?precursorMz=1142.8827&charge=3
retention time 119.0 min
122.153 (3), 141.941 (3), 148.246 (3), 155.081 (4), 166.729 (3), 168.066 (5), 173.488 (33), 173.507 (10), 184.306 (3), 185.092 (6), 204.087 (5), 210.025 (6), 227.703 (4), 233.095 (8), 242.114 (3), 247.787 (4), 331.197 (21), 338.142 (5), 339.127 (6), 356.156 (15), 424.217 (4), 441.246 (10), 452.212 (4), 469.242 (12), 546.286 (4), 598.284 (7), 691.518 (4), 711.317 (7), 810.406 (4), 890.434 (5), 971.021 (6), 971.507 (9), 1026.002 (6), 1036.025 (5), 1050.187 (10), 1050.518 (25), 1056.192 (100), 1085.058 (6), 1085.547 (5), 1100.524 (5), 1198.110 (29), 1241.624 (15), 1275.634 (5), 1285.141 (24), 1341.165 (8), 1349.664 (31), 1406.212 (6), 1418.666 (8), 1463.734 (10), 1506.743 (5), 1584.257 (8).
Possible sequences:
  EMPGSNIESSPEVEERPAVLSALDQSQSQPSK: 90%
Mods: none; Calculated monoisotopic mass: 3425.6257 Da; Precursor mass error: +0.2 ppm; Explained intensity: 61%; Bonds covered: 12 of 31; Protein match: Serine/arginine repetitive matrix protein 2 (Srrm2, Q8BTI8); Location: 1221-1252; Residues the ladder does not order: E1-M2, P3-G4, S5-N6, P11-E12, V13-E14, E15-L20, S21-Q27, S28-Q29, P30-K32
Peak labels: {"331.197": "y3", "546.286": "y5", "1275.634": "y12", "971.021": "y18^2+", "1085.058": "y20^2+", "1198.110": "y22^2+", "1241.624": "y23^2+", "1285.141": "y24^2+", "1349.664": "y25^2+", "1406.212": "y26^2+", "1506.743": "y28^2+", "1056.192": "y30^3+", "441.246": "y4-H2O", "1100.524": "y10-NH3", "1341.165": "y25-NH3^2+", "711.317": "b7-H2O", "233.095": "a2", "242.114": "PGS internal", "356.156": "PGSN internal", "469.242": "PGSNI internal", "598.284": "PGSNIE internal"}

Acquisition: The sample analysed here came from Mus musculus. Digest: trypsin. MS/MS on Orbitrap Fusion Lumos, fragmentation by HCD.